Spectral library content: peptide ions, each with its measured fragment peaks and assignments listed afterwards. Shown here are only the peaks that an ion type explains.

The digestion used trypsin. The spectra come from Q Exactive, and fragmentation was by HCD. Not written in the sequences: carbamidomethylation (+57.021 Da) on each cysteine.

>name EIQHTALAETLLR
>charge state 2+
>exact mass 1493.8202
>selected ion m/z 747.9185
Ion m/z, RelativeIntensity, label
110.072, 0.19, H immonium
157.134, 0.12, internal AL-CO
175.119, 0.26, y(1)
185.128, 0.16, internal AL
215.139, 0.17, a(2)
225.123, 0.07, b(2)-H2O
239.114, 0.07, internal HT
242.150, 0.06, internal IQ
353.181, 0.06, b(3)-H2O
371.190, 0.09, b(3)
480.255, 0.08, a(4)
490.240, 0.08, b(4)-H2O
502.334, 0.08, y(4)
508.252, 0.12, b(4)
553.820, 0.24, y(10)-H2O++
562.826, 0.24, y(10)++
591.290, 0.09, b(5)-H2O
617.850, 0.25, y(11)-H2O++
618.346, 0.26, y(11)-NH3++
626.856, 0.10, y(11)++
662.324, 0.07, b(6)-H2O
680.337, 0.06, b(6)
702.415, 0.23, y(6)
738.912, 1.00, precursor-H2O++
815.499, 0.25, y(7)
886.536, 0.43, y(8)
987.584, 0.50, y(9)
1124.642, 0.32, y(10)
//
Confidence in the match: 0.99

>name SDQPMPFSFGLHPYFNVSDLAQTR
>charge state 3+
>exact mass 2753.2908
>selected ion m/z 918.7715
Ion m/z, RelativeIntensity, label
201.106, 0.11, internal PM-CO
203.066, 0.19, b(2)
229.100, 0.09, internal PM
244.093, 0.05, internal DQ
313.115, 0.05, b(3)-H2O
331.124, 0.22, b(3)
428.177, 0.13, b(4)
559.216, 0.06, b(5)
588.350, 0.11, y(5)
705.855, 0.06, y(12)++
774.390, 0.07, y(13)++
790.406, 0.10, y(7)
859.437, 0.08, y(15)++
932.971, 0.06, y(16)++
933.473, 0.08, y(16)++ isotope
976.489, 0.15, y(17)++
1003.522, 0.06, y(9)
1050.026, 0.05, y(18)++
1050.528, 0.08, y(18)++ isotope
1098.549, 1.00, y(19)++
1150.586, 0.06, y(10)
1164.068, 0.11, y(20)++
1212.600, 0.84, y(21)++
1393.688, 0.05, y(12)-NH3
1410.704, 0.39, y(12)
1547.763, 0.09, y(13)
//
Confidence in the match: 0.99

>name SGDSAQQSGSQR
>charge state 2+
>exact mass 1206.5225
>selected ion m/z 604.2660
Ion m/z, RelativeIntensity, label
101.072, 0.09, Q immonium
117.066, 0.07, a(2)
131.082, 0.03, internal SA-CO
145.061, 0.26, b(2)
159.077, 0.08, internal SA
175.072, 0.03, internal DS-CO
175.119, 0.20, y(1)
200.103, 0.08, internal AQ
203.066, 0.12, internal DS
242.077, 0.07, b(3)-H2O
257.125, 0.03, internal QQ
260.088, 0.50, b(3)
287.135, 0.04, internal SAQ
303.177, 0.05, y(2)
319.127, 0.03, a(4)
329.109, 0.12, b(4)-H2O
347.120, 0.29, b(4)
386.687, 0.10, y(7)-H2O++
387.181, 0.09, y(7)-NH3++
390.162, 0.08, a(5)
390.209, 0.11, y(3)
400.147, 0.28, b(5)-H2O
418.157, 0.24, b(5)
447.231, 0.46, y(4)
528.206, 0.09, b(6)-H2O
532.241, 0.03, y(10)++
534.264, 0.93, y(5)
546.219, 0.15, b(6)
595.264, 0.18, precursor-H2O++
644.312, 0.12, y(6)-H2O
645.295, 0.12, y(6)-NH3
657.249, 0.04, b(7)-NH3
662.322, 0.97, y(6)
674.275, 0.08, b(7)
773.353, 0.29, y(7)-NH3
790.381, 1.00, y(7)
861.415, 0.40, y(8)
948.449, 0.28, y(9)
1063.475, 0.04, y(10)
//
Confidence in the match: 0.90